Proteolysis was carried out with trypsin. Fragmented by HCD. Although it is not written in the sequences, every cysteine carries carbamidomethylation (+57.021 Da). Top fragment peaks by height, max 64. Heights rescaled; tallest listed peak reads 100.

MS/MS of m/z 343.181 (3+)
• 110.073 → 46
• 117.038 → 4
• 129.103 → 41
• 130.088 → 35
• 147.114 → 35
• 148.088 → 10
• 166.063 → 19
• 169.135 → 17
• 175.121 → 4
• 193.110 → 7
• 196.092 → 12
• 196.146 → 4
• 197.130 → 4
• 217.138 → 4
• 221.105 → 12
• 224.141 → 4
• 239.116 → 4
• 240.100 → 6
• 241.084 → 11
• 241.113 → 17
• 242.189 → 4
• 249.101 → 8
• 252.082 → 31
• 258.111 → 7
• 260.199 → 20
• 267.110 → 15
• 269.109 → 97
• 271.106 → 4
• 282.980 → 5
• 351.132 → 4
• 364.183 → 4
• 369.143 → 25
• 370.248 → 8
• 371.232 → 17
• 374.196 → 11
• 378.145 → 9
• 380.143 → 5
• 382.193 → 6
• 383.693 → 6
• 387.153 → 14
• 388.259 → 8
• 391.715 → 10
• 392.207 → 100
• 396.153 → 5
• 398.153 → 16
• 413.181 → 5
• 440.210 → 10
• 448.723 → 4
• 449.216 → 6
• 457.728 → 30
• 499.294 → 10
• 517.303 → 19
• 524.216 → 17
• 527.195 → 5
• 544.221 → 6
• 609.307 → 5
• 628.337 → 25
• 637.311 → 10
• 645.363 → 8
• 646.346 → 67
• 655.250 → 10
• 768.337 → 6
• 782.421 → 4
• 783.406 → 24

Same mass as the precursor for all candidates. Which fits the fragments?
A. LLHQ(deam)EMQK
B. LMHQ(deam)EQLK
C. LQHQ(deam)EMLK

Answer: B, LMHQ(deam)EQLK.

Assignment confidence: 99%
Fragment assignments: 110.073 is Imm-H, 129.103 is y1-H2O, 130.088 is y1-NH3, 147.114 is y1, 217.138 is a2, 239.116 is internal HQ(deam)-CO, 240.100 is internal EQ-H2O, 241.113 is internal MH-CO, 242.189 is y2-H2O, 258.111 is internal EQ, 260.199 is y2, 267.110 is internal HQ(deam), 269.109 is internal MH, 364.183 is b3-H2O, 369.143 is internal Q(deam)EQ-H2O, 370.248 is y3-H2O, 371.232 is y3-NH3, 378.145 is internal HQ(deam)E-H2O, 382.193 is b3, 383.693 is y6-NH3++, 387.153 is internal Q(deam)EQ, 388.259 is y3, 392.207 is y6++, 396.153 is internal HQ(deam)E, 398.153 is internal MHQ(deam), 448.723 is y7-H2O++, 449.216 is y7-NH3++, 457.728 is y7++, 499.294 is y4-H2O, 517.303 is y4, 524.216 is internal HQ(deam)EQ, 527.195 is internal MHQ(deam)E, 628.337 is y5-H2O, 646.346 is y5, 768.337 is b6, 783.406 is y6